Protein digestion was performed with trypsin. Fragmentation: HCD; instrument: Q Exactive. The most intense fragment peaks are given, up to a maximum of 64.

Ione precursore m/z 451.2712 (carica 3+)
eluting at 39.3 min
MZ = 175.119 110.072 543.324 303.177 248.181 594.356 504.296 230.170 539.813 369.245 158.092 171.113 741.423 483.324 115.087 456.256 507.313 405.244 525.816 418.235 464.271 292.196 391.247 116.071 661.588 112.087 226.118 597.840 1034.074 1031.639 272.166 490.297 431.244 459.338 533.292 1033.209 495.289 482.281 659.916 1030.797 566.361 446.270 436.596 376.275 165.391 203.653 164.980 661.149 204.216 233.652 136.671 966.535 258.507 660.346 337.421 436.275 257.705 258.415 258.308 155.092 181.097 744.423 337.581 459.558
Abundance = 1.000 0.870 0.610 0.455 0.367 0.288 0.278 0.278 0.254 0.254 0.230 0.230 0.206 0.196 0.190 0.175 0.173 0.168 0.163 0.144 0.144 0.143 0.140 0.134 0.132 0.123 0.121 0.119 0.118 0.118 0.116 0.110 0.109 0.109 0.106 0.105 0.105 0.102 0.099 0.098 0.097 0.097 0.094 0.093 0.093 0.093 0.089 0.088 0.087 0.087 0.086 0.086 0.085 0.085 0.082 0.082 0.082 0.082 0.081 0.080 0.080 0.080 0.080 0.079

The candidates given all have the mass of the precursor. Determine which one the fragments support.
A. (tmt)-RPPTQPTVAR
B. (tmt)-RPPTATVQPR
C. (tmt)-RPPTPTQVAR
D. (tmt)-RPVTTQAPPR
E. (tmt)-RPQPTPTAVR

The answer is E, (tmt)-RPQPTPTAVR. Match counts for b and y ions: 8 for A, 3 for B, 4 for C, 3 for D and 10 for E.

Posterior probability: 99%
Marked peaks:
imm R-17 112.087
y1-17 158.092
y1 175.119
tag ion 230.170
b2-17^2 233.652
y5^2 272.166
b5^2 405.244
y4 446.270
b2 483.324
b7-18^2 495.289
b7^2 504.296
b8^2 539.813
y5 543.324
b3-17 594.356
y7 741.423
y9 966.535